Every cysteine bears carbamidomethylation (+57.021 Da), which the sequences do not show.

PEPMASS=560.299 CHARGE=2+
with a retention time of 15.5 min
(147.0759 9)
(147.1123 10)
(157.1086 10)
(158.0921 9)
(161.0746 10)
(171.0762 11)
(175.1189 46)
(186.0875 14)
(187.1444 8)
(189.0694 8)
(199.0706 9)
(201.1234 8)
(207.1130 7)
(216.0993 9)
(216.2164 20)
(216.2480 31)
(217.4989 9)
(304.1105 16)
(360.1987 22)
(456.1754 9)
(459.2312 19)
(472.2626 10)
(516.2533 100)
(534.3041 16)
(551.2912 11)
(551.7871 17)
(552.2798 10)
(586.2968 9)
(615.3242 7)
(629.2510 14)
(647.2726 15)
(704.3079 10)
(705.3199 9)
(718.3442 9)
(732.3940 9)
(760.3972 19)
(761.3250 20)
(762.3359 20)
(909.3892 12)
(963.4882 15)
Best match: RTYIPEGQR, probability 98%
Formula: C48H78N16O15; Theoretical neutral mass: 1118.5833 Da; Matched intensity: 28%; Bonds covered: 4 of 8; Observed mass: 1118.583 Da; Peptide ends: one end was not made by the enzyme; Order not shown by the fragments: T2-I4, P5-E6, G7-Q8
Assigned peaks:
y1 175.1189
y3 360.1987
b6 760.3972
precursor-NH3²⁺ 551.7871
b4 534.3041
y8 963.4882
precursor-H2O²⁺ 551.2912
y1-H2O 157.1086
y5 586.2968
y1-NH3 158.0921

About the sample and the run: Sample origin: Bos taurus. Recorded for this sample: material: anterior pituitary; treatment: high plane of nutrition; time: 21 weeks of age. Proteolytic enzyme: trypsin. MS2 spectra: HCD, acquired on Q Exactive HF.